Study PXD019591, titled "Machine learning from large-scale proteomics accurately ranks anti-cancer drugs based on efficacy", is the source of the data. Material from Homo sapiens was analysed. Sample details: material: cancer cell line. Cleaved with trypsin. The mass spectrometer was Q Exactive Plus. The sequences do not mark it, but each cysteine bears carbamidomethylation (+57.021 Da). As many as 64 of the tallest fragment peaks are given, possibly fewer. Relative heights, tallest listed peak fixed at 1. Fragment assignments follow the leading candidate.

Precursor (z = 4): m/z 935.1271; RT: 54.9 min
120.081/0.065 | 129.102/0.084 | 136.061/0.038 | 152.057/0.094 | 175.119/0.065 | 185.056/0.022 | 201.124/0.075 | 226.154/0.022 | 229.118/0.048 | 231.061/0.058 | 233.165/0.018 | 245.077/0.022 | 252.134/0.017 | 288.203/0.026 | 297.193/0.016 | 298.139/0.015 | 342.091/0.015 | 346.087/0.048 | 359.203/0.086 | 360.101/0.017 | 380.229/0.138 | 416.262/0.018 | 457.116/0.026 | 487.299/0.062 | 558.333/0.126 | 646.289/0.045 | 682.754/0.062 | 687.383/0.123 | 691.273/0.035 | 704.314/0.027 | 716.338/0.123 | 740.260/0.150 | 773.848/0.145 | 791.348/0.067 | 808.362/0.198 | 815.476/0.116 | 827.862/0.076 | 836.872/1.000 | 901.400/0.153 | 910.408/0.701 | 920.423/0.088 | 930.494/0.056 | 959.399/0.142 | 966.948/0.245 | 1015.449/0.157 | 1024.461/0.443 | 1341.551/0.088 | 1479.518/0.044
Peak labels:
Imm-F	120.081
y1	175.119
int(DI-CO)	201.124
b2	226.154
int(DI)	229.118
int(DD)	231.061
int(ED)	245.077
y2	288.203
b3	297.193
int(PAE)	298.139
int(EDD-H2O)	342.091
int(DDD)	346.087
int(EDD)	360.101
b4-H3PO4	380.229
y3	416.262
y4	487.299
y5	558.333
b6	646.289
b12^2+	682.754
y6	687.383
b13-H3PO4^2+	691.273
y12^2+	716.338
b13^2+	740.260
y13^2+	773.848
y14-H3PO4^2+	808.362
y7	815.476
y15-H3PO4^2+	836.872
y16-H3PO4^2+	910.408
y8	930.494
y16^2+	959.399
y17-H3PO4^2+	966.948
y18-H3PO4^2+	1024.461
b13	1479.518
Top candidate: KPAT[Phospho]PAEDDEDDDIDLFGS[Phospho]DNEEEDKEAAQLR (high)
Modified residues: phosphorylation on T4 and phosphorylation on S19 | Molecular formula: C147H227N39O71P2 | Bond coverage: 16 of 31 | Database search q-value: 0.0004 | Protein: Elongation factor 1-delta (EEF1D, P29692) | Protein's organism: Homo sapiens | Neutral mass: 3736.479 Da | Residues whose order the peaks leave open: K1-P2, T4-A6, E7-D12, I14-L16, F17-S19, N21-E24